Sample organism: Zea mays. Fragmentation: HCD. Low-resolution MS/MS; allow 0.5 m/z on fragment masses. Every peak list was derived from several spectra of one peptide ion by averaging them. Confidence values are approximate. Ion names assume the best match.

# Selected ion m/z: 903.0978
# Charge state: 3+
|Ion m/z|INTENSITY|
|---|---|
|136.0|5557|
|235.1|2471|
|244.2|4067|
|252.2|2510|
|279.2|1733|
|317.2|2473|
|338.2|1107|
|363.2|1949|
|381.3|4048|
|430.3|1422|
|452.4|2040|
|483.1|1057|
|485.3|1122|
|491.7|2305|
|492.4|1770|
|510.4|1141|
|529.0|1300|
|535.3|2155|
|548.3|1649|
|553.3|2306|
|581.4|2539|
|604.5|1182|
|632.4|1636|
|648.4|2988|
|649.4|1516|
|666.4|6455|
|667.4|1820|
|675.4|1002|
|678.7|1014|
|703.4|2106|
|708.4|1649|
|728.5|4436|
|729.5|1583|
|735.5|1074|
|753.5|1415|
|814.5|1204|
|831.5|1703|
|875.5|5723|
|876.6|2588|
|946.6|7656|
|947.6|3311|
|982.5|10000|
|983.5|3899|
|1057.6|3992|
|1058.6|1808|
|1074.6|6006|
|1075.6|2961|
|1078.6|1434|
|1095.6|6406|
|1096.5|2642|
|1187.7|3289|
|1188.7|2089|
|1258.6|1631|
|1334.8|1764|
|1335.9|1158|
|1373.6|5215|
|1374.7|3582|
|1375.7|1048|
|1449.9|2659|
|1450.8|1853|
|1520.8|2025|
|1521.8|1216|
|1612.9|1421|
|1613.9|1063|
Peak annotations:
m/z 136.0: immonium Y
m/z 235.1: b2-NH3
m/z 244.2: y2
m/z 252.2: b2
m/z 363.2: b3-H2O or y3-H2O
m/z 381.3: b3 or y3
m/z 452.4: b4
m/z 491.7: b9++
m/z 492.4: y4-H2O
m/z 510.4: y4
m/z 535.3: b5-H2O
m/z 548.3: b10++
m/z 553.3: b5
m/z 581.4: y5
m/z 648.4: b6-H2O
m/z 666.4: b6
m/z 667.4: b6 isotope
m/z 728.5: y6
m/z 729.5: y6 isotope
m/z 735.5: b7-H2O
m/z 753.5: b7
m/z 875.5: y7
m/z 876.6: y7 isotope
m/z 946.6: y8
m/z 947.6: y8 isotope
m/z 982.5: b9
m/z 983.5: b9 isotope
m/z 1057.6: y9-NH3
m/z 1058.6: y9-NH3 isotope
m/z 1074.6: y9
m/z 1075.6: y9 isotope
m/z 1095.6: b10
m/z 1096.5: b10 isotope
m/z 1187.7: y10
m/z 1188.7: y10 isotope
m/z 1258.6: b11
m/z 1334.8: y11
m/z 1335.9: y11 isotope
m/z 1373.6: b12
m/z 1374.7: b12 isotope
m/z 1449.9: y12
m/z 1450.8: y12 isotope
m/z 1520.8: b13
m/z 1521.8: b13 isotope
m/z 1612.9: y13
m/z 1613.9: y13 isotope
Peptide matches:
#1 HNEATISNDLYDFLQAFFAEHPK - firm, 99%
Modified residues: none
Formula: C124H175N31O38
Monoisotopic mass: 2706.2714 Da
Share of listed intensity explained: 85%